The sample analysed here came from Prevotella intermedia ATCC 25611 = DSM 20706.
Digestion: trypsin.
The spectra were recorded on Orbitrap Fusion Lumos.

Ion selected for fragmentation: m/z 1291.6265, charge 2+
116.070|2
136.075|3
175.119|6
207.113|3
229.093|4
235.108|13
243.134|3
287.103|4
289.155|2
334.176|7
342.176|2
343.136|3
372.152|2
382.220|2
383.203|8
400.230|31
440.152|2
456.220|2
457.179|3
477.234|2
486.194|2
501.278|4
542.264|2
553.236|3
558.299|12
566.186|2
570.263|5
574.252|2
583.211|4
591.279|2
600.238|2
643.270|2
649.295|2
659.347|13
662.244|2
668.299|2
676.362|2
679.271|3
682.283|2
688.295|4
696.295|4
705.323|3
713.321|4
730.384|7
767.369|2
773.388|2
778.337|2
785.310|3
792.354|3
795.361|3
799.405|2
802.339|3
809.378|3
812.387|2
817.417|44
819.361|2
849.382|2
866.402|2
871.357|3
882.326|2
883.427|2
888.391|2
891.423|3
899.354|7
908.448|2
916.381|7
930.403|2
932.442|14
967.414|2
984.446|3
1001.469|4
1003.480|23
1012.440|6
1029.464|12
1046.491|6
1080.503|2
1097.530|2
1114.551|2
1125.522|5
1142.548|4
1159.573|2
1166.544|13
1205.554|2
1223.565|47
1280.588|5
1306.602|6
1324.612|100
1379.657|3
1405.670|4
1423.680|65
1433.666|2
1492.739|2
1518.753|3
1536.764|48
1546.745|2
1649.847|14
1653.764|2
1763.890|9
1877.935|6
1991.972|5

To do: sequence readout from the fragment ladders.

The 2+ precursor ion, m/z 1291.6265, has neutral mass 2581.238 Da.

Beginning at water plus a proton (19.018), read the y ions from the C-terminus:
y1 175.119: +156.101 = R
y3 400.230: +225.111 = perhaps P + Q (order unknown)
y4 501.278: +101.048 = T
y5 558.299: +57.021 = G
y6 659.347: +101.048 = T
y7 730.384: +71.037 = A
y8 817.417: +87.033 = S
y9 932.442: +115.025 = D
y10 1003.480: +71.038 = A
y11 1166.544: +163.064 = Y
y12 1223.565: +57.021 = G
y13 1324.612: +101.047 = T
y14 1423.680: +99.068 = V
y15 1536.764: +113.084 = L/I
y16 1649.847: +113.083 = L/I
y17 1763.890: +114.043 = N
y18 1877.935: +114.045 = N
y19 1991.972: +114.037 = N
Whole peptide (MH+) minus the last y ion: 590.27 = a stretch of undetermined residues

The b ladder begins at 1.007 (a proton) and is read from the N-terminus:
b2 235.108: +234.101 = perhaps A + Y, or F + S, or H + P (order unknown)
b3 334.176: +99.068 = V
b4 477.234: +143.058 = E(+14.02)
b5 591.279: +114.045 = N
b6 705.323: +114.044 = N
b7 819.361: +114.038 = N
b9 1046.491: +227.130 = perhaps A + R, or L/I + N, or Q + V (order unknown)
b10 1159.573: +113.082 = L/I

That gives <gap 234.101>VE(me)NNNNLLVTGYADSATGT<gap 225.111>R; these steps do not settle the rest. Read L as L or I.

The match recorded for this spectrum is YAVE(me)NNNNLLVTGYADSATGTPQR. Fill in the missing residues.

234.101 = YA (calculated 234.100)
225.111 = PQ (calculated 225.111)
The whole peptide comes to 2581.241 Da, against 2581.238 measured.

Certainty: highly likely, 90%
Fragment matches:
  136.075 Y immonium
  175.119 y1
  207.113 a2
  229.093 int NN
  235.108 b2
  243.134 int VE(me)
  334.176 b3
  342.176 int NNL
  343.136 int NNN
  372.152 int E(me)NN
  382.220 y3-H2O
  383.203 y3-NH3
  400.230 y3
  456.220 int NNNL
  457.179 int NNNN
  477.234 b4
  486.194 int E(me)NNN
  501.278 y4
  558.299 y5
  574.252 b5-NH3
  591.279 b5
  659.347 y6
  688.295 b6-NH3
  705.323 b6
  730.384 y7
  799.405 y8-H2O
  802.339 b7-NH3
  817.417 y8
  819.361 b7
  916.381 b8-NH3
  932.442 y9
  1003.480 y10
  1029.464 b9-NH3
  1046.491 b9
  1142.548 b10-NH3
  1159.573 b10
  1166.544 y11
  1205.554 y12-H2O
  1223.565 y12
  1306.602 y13-H2O
  1324.612 y13
  1405.670 y14-H2O
  1423.680 y14
  1518.753 y15-H2O
  1536.764 y15
  1649.847 y16
  1763.890 y17
  1877.935 y18
  1991.972 y19